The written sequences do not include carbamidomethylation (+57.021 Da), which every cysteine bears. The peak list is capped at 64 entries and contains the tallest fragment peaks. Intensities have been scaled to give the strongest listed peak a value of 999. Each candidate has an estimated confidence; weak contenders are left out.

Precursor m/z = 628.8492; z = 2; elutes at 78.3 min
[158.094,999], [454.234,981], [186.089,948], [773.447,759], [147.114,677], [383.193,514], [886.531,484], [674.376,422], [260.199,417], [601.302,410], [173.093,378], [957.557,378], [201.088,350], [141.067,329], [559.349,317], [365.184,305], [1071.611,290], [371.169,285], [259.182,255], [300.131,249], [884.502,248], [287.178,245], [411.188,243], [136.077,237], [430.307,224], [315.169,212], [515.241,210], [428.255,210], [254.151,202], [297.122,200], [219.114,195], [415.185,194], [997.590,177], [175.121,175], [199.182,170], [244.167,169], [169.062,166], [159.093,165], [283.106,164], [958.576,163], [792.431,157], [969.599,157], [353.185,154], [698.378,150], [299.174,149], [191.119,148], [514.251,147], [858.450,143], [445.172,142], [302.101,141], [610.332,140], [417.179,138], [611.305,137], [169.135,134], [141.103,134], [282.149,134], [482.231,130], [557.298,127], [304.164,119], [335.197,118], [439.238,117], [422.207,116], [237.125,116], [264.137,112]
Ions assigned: 147.11 y_1; 260.20 y_2; 430.31 y_4; 559.35 y_5; 674.38 y_6; 773.45 y_7; 886.53 y_8; 1071.61 y_10; 186.09 b_2; 300.13 b_3; 371.17 b_4; 169.06 b_2-NH3; 283.11 b_3-NH3; 158.09 a_2; 299.17 int NAL; 302.10 int DEG; 415.19 int DEGL
Assignment: NANALVDEGLIK
Probability: 0.99
Elemental formula: C54H93N15O19 | Monoisotopic mass: 1255.6772 Da | Error: +5.3 ppm | Cleavages seen: 9 of 11 | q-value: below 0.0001 | Species: Bombyx mori

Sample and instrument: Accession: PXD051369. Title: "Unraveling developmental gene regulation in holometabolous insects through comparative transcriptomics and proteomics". Species: Bombyx mori. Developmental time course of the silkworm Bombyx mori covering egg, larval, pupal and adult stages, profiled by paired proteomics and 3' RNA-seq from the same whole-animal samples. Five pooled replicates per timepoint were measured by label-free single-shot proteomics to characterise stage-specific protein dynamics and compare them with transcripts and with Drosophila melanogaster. Sample details: material: whole animal; time: egg, freshly laid (white); stage: egg. The protease used was trypsin. The instrument in this experiment was Orbitrap Exploris 480; ions were fragmented by HCD.